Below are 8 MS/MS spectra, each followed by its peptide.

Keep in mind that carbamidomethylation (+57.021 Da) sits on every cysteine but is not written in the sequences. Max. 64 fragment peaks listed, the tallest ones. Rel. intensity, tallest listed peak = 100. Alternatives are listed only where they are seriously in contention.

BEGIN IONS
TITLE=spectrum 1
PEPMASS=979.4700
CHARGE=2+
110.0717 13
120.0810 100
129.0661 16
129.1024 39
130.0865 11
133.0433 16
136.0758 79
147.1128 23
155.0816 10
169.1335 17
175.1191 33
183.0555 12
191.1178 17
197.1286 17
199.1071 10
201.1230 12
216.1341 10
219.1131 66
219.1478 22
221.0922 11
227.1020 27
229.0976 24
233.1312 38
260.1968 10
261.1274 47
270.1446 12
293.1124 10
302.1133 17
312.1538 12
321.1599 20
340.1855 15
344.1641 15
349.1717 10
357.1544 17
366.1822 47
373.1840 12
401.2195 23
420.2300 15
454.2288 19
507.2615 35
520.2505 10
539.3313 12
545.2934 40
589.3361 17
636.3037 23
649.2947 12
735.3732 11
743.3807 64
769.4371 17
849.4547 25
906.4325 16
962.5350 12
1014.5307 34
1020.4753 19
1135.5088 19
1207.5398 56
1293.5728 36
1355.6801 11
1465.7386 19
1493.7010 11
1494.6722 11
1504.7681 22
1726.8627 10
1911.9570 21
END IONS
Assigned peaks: {"y1+ +K": 147.1128, "y2+ +I": 260.1968, "y3+ +C": 420.2300, "y4+ +S": 507.2615, "y5+ +E": 636.3037, "y6+ +V": 735.3732, "y8+ +GN": 906.4325, "y9+ +N": 1020.4753, "y10+ +D": 1135.5088, "y12+ +SA": 1293.5728, "y14+ +SL": 1493.7010, "b2+ +FA": 219.1131, "b3+ +F": 366.1822, "y1-H2O+": 129.1024, "y1-NH3+": 130.0865, "a2+": 191.1178, "immonium F": 120.0810, "immonium C(cam)": 133.0433}
Ranked matches:
#1 FAFVSLSADNGNVESCIK (very high)
Share of listed intensity explained: 35%; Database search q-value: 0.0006; Order taken from the database: F1-A2, S5-L6, S7-A8, G11-N12

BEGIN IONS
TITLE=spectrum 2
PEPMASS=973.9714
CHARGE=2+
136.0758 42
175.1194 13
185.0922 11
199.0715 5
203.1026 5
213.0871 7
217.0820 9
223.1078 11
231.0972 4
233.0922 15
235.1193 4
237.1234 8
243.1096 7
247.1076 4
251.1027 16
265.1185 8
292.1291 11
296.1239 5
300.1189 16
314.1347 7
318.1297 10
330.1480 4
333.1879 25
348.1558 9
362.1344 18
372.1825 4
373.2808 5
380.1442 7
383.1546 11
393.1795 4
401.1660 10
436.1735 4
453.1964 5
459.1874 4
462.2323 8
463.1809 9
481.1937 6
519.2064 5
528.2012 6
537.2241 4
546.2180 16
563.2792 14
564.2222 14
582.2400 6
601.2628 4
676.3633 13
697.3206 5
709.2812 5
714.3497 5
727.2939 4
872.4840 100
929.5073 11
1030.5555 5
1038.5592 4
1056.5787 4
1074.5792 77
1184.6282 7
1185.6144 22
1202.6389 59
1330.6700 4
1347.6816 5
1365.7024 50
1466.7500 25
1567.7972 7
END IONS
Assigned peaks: {"y1+ +R": 175.1194, "y3+ +GT": 333.1879, "y4+ +E": 462.2323, "y5+ +T": 563.2792, "y6+ +L": 676.3633, "y8+ +PV": 872.4840, "y10+ +TT": 1074.5792, "y11+ +Q": 1202.6389, "y12+ +Y": 1365.7024, "y13+ +T": 1466.7500, "y14+ +T": 1567.7972, "b2+ +YS": 251.1027, "b3+ +E": 380.1442, "b4+ +T": 481.1937, "b5+ +T": 582.2400, "y10-H2O+": 1056.5787, "y11-H2O+": 1184.6282, "y11-NH3+": 1185.6144, "y12-H2O+": 1347.6816, "b2-H2O+": 233.0922, "b3-H2O+": 362.1344, "b4-H2O+": 463.1809, "b6-H2O+": 727.2939, "a2+": 223.1078, "a4+": 453.1964, "internal TT-H2O": 185.0922, "internal SE-H2O": 199.0715, "internal TT": 203.1026, "internal ET-H2O": 213.0871, "internal SE": 217.0820, "internal ET": 231.0972, "internal TY-CO": 237.1234, "internal TY-H2O": 247.1076, "internal TY": 265.1185, "internal YQ": 292.1291, "internal SET-H2O": 300.1189, "internal SET": 318.1297, "internal TYQ": 393.1795, "immonium Y": 136.0758}
Ranked matches:
#1 YSETTYQTTPVLTEGTR (very high)
Share of listed intensity explained: 81%; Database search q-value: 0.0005; Order taken from the database: Y1-S2, P10-V11, G15-T16

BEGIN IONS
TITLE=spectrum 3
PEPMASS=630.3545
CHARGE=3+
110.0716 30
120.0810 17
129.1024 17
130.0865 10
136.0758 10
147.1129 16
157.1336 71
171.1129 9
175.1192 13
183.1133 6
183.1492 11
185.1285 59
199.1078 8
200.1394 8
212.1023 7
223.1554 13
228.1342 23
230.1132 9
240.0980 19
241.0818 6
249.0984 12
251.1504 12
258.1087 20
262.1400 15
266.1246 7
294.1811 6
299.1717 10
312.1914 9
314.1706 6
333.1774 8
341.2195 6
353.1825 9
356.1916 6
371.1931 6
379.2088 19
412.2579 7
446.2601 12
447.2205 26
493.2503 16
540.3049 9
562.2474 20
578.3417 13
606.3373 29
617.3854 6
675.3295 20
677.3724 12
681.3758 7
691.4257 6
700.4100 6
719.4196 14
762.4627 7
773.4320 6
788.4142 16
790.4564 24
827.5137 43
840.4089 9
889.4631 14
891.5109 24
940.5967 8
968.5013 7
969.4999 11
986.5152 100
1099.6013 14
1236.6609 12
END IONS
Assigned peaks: {"y1+ +K": 147.1129, "y2+ +D": 262.1400, "y3+ +A": 333.1774, "y4+ +N": 447.2205, "y5+ +D": 562.2474, "y6+ +L": 675.3295, "y7+ +L": 788.4142, "y8+ +T": 889.4631, "y9+ +P": 986.5152, "y10+ +I": 1099.6013, "y11+ +H": 1236.6609, "b2+ +LA": 185.1285, "b4+ +LN": 412.2579, "b7+ +LQH": 790.4564, "y1-H2O+": 129.1024, "y1-NH3+": 130.0865, "y9-H2O+": 968.5013, "b7-NH3+": 773.4320, "a2+": 157.1336, "a7+": 762.4627, "internal PT-CO": 171.1129, "internal PT": 199.1078, "internal LN-CO": 200.1394, "internal HI-CO": 223.1554, "internal LN": 228.1342, "internal HI": 251.1504, "internal QH": 266.1246, "internal IPT-H2O": 294.1811, "internal ALN": 299.1717, "internal IPT": 312.1914, "internal LNL": 341.2195, "internal NLQ": 356.1916, "internal LQH": 379.2088, "internal NLQH": 493.2503, "internal PTLLD": 540.3049, "immonium H": 110.0716}
Ranked matches:
#1 LALNLQHIPTLLDNADK (very high)
Share of listed intensity explained: 65%; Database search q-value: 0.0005; Order taken from the database: L1-A2, L3-N4, L5-Q6

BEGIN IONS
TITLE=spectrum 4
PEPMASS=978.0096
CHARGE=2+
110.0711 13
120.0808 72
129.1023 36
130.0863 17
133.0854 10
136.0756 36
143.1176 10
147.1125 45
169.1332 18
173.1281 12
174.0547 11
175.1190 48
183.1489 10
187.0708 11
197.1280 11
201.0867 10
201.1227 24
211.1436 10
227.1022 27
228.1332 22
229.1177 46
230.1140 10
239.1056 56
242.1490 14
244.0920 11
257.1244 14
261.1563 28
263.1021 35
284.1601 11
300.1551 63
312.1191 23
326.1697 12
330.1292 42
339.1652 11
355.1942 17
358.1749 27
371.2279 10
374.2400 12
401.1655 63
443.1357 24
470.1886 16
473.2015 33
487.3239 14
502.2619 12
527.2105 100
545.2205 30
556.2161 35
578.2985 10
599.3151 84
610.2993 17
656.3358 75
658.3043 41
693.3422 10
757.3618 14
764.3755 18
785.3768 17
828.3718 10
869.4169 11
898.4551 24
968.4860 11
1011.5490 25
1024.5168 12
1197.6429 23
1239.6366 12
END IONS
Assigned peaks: {"y1+ +K": 147.1125, "y5+": 610.2993, "y7+ +AM(+15.99)": 828.3718, "b2+ +LD": 229.1177, "b3+ +A": 300.1551, "y1-H2O+": 129.1023, "y1-NH3+": 130.0863, "y6-CH4SO+": 693.3422, "y7-CH4SO+": 764.3755, "a2+": 201.1227, "immonium F": 120.0808}
Ranked matches:
#1 LDAVQQVIFIAM(+15.99)GFQMK (high)
Share of listed intensity explained: 22%; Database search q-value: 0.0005; Order taken from the database: L1-D2, V4-I10, A11-M12, G13-M16

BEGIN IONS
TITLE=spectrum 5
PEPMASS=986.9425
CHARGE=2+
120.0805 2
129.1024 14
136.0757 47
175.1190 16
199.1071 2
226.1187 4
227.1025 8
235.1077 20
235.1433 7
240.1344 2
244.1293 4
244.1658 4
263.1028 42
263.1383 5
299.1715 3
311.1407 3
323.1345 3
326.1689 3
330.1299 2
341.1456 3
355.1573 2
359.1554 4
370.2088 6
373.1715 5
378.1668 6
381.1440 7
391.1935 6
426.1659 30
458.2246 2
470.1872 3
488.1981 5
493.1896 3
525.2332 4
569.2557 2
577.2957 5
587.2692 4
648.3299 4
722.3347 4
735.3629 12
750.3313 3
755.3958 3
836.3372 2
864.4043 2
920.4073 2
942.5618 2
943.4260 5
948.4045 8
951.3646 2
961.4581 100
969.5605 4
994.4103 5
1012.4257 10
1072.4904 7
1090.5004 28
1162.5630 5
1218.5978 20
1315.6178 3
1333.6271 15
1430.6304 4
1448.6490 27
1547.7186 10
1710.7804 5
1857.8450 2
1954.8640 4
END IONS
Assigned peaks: {"y1+ +R": 175.1190, "y3+ +SE": 391.1935, "y5+ +SV": 577.2957, "y6+ +A": 648.3299, "y7+ +S": 735.3629, "y8+ +E": 864.4043, "y9+ +P": 961.4581, "y10+ +E": 1090.5004, "y11+ +K": 1218.5978, "y12+ +D": 1333.6271, "y13+ +D": 1448.6490, "y14+ +V": 1547.7186, "y15+ +Y": 1710.7804, "y16+ +F": 1857.8450, "b2+ +DF": 263.1028, "b3+ +Y": 426.1659, "b4+ +V": 525.2332, "b8+": 1012.4257, "y10-H2O+": 1072.4904, "y12-H2O+": 1315.6178, "y13-H2O+": 1430.6304, "b8-H2O+": 994.4103, "a2+": 235.1077, "internal EP-CO": 199.1071, "internal EP": 227.1025, "internal YV-CO": 235.1433, "internal DK": 244.1293, "internal YV": 263.1383, "internal FY": 311.1407, "internal VDD": 330.1299, "internal DDK": 359.1554, "internal DKE": 373.1715, "internal YVD": 378.1668, "internal VDDK": 458.2246, "internal DDKE": 488.1981, "internal YVDD": 493.1896, "immonium F": 120.0805, "immonium Y": 136.0757}
Ranked matches:
#1 DFYVDDKEPESASVSER (very high)
Share of listed intensity explained: 82%; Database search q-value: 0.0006; Organism: Spodoptera frugiperda; Order taken from the database: S13-V14, S15-E16

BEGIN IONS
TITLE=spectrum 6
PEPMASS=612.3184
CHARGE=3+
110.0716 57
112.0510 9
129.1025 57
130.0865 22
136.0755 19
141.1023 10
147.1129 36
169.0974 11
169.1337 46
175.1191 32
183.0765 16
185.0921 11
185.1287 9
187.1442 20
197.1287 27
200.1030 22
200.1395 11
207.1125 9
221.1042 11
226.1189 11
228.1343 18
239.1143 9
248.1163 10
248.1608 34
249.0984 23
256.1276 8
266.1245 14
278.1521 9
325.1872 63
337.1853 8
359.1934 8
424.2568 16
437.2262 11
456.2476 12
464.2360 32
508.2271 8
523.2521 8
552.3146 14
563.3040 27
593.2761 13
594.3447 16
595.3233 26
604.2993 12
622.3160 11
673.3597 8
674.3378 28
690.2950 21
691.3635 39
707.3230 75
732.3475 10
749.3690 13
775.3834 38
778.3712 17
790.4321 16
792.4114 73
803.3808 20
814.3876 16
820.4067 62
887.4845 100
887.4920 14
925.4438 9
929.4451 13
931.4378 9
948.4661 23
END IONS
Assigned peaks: {"y1+ +K": 147.1129, "y2+ +T": 248.1608, "y4+ +SE": 464.2360, "y5+ +V": 563.3040, "y6+ +Q": 691.3635, "y7+ +V": 790.4321, "y8+ +P": 887.4845, "b2+ +AQ": 200.1030, "b5+ +QHQ": 593.2761, "b6+ +N": 707.3230, "b7+ +L": 820.4067, "b8+ +Q": 948.4661, "y1-H2O+": 129.1025, "y1-NH3+": 130.0865, "y3-H2O+": 359.1934, "y6-NH3+": 674.3378, "b2-NH3+": 183.0765, "b6-NH3+": 690.2950, "b7-NH3+": 803.3808, "b8-NH3+": 931.4378, "a7+": 792.4114, "internal PV-CO": 169.1337, "internal PV": 197.1287, "internal NL-CO": 200.1395, "internal QP": 226.1189, "internal NL": 228.1343, "internal QH": 266.1245, "internal QPV": 325.1872, "internal PVQV": 424.2568, "internal QHQN": 508.2271, "immonium H": 110.0716}
Ranked matches:
#1 AQQHQNLQPVQVSETK (very high)
Share of listed intensity explained: 69%; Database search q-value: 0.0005; Organism: Spodoptera frugiperda; Order taken from the database: A1-Q2, Q3-Q5, S13-E14

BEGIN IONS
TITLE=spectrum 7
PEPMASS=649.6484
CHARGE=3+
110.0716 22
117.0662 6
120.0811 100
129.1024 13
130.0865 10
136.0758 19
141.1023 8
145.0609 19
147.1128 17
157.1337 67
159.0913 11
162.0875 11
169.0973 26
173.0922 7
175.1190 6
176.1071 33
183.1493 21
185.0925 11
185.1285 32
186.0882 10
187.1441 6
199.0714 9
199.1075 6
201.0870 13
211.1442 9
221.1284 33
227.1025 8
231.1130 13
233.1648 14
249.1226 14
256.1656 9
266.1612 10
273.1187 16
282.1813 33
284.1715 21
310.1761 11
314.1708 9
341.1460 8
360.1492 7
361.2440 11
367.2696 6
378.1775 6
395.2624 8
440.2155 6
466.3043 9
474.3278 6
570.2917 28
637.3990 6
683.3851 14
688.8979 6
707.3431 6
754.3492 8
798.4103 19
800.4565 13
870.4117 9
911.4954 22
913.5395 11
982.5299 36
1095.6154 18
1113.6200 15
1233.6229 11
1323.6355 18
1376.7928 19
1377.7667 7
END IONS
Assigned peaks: {"y1+ +K": 147.1128, "y2+ +Y": 310.1761, "y4+ +PY": 570.2917, "y6+ +YH": 870.4117, "y10+": 1323.6355, "b2+ +FT": 249.1226, "y1-H2O+": 129.1024, "y1-NH3+": 130.0865, "b2-H2O+": 231.1130, "b3-H2O+": 378.1775, "a2+": 221.1284, "internal PEN": 341.1460, "internal PENIYH": 754.3492, "immonium H": 110.0716, "immonium F": 120.0811, "immonium Y": 136.0758}
Ranked matches:
#1 FTFLDPENIYHPYYK (very high)
Share of listed intensity explained: 32%; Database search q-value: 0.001; Order taken from the database: F1-T2, F3-D5, P6-I9, Y10-H11, P12-Y13

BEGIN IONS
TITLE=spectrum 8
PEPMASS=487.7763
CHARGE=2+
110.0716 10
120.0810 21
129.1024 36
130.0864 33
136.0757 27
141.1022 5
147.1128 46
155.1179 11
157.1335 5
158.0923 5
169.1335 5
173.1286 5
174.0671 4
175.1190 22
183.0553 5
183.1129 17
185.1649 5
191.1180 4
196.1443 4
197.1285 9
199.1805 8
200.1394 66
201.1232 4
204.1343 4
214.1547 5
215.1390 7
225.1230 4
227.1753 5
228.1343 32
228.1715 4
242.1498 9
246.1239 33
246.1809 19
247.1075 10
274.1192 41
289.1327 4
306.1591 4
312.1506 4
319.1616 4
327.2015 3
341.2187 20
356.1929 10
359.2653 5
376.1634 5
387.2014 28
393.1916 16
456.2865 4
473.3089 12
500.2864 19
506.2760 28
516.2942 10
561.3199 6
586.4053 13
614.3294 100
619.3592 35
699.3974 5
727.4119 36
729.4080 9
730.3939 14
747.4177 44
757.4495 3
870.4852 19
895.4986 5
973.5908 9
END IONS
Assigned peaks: {"y1+ +R": 175.1190, "y2+ +M": 306.1591, "y3+ +S": 393.1916, "y4+ +L": 506.2760, "y5+ +I": 619.3592, "y6+ +Q": 747.4177, "b2+ +NL": 228.1343, "b3+ +Q": 356.1929, "y1-NH3+": 158.0923, "y2-NH3+": 289.1327, "y3-NH3+": 376.1634, "y6-H2O+": 729.4080, "y6-NH3+": 730.3939, "a2+": 200.1394}
Ranked matches:
#1 NLQILSMR (very high)
Share of listed intensity explained: 29%; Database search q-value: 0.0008; Order taken from the database: N1-L2

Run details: Species in the dataset: Spodoptera frugiperda and Trichoplusia ni. Digestion protease: trypsin. The peak lists were processed by MaxQuant, which moves fragments of known charge to their 1+ m/z.